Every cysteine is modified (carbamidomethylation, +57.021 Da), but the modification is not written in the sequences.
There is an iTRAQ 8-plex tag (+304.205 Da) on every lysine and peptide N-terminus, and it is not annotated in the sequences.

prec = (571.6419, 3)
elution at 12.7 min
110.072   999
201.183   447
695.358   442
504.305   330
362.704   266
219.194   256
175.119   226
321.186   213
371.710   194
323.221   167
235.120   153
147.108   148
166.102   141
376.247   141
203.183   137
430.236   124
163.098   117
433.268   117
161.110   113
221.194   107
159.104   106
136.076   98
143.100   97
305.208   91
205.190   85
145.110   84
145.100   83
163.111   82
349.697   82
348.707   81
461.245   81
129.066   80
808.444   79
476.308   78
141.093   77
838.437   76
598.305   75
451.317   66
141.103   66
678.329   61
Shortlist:
1. AGAHTYLPHTQGR (prob. 0.99)
Calculated monoisotopic mass: 1711.9061 Da; Explained intensity: 56%; Cleavages seen: 10 of 12; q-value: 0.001; Residues the ladder does not order: T10-G12
Ions assigned: imm. H = 110.072, y6 = 695.358, b3 = 504.305, b5-H2O++ = 362.704, y1 = 175.119, b4++ = 321.186, b5++ = 371.710, int. PH = 235.120, b1 = 376.247, b2 = 433.268, imm. Y = 136.076, y4 = 461.245, int. GA = 129.066, y7 = 808.444, a3 = 476.308, y5 = 598.305, y6-NH3 = 678.329

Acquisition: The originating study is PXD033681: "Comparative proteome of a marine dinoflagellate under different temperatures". Taxon: Prorocentrum donghaiense. Experimental condition: material: cells; medium: K medium in filtered seawater (30 psu); itraq mix: 19, 22, 25 and 28 °C, two biological replicates each. Proteolysis: trypsin. Instrument: Q Exactive (fragmentation by HCD).